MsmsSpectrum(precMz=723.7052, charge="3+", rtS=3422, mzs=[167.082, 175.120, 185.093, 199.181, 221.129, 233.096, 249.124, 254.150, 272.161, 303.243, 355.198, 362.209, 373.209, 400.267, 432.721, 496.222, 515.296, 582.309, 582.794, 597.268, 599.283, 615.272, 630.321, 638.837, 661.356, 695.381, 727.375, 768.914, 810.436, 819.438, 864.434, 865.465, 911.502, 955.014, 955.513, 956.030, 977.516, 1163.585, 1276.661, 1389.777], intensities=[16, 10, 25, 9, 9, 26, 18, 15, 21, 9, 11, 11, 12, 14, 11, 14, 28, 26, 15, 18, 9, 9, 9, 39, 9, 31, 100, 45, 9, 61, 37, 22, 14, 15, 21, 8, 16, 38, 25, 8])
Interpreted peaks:
mz,ion
400.267,y3
515.296,y4
630.321,y5
727.375,y6
864.434,y7
432.721,y7++
977.516,y8
1163.585,y10
1276.661,y11
638.837,y11++
695.381,y12++
768.914,y13++
819.438,y14++
911.502,y15++
955.014,y16++
810.436,y14-H2O++
233.096,a2
221.129,internal TF-CO
249.124,internal TF
254.150,internal SK[Propionyl]-H2O
272.161,internal SK[Propionyl]
355.198,internal SK[Propionyl]T-H2O
362.209,internal TFI
373.209,internal SK[Propionyl]T
955.513,y16++ 13C
Leading candidate: EMSK[Propionyl]TFIIGELHPDDRPK [fairly high, 90%]
Modifications: propionylation on K4
Formula: C96H153N25O30S
Mass error: +0.1 ppm
Matched intensity: 75%
Bonds covered: 13 of 17
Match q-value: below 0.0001
Precursor neutral mass: 2168.094 Da
Residues the ladder does not order: E1-M2, G9-E10, R16-K18

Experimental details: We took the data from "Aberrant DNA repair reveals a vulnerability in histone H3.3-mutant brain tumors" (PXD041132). Species: Homo sapiens. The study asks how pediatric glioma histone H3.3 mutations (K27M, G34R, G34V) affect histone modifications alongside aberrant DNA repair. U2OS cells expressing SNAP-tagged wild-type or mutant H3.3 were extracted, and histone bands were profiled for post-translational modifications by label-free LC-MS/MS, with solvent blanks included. Total extracts run on SDS-PAGE; histone and SNAP-H3.3 bands excised, propionylated, trypsin digested, C8 StageTip cleaned; C18 nanoLC 50-min gradient, Q Exactive HF DDA top10. Conditions of this sample: strain: U2OS; material: cells (histone gel bands from total extract). The proteins were cleaved with trypsin. The instrument was Q Exactive HF, and the fragmentation method was HCD.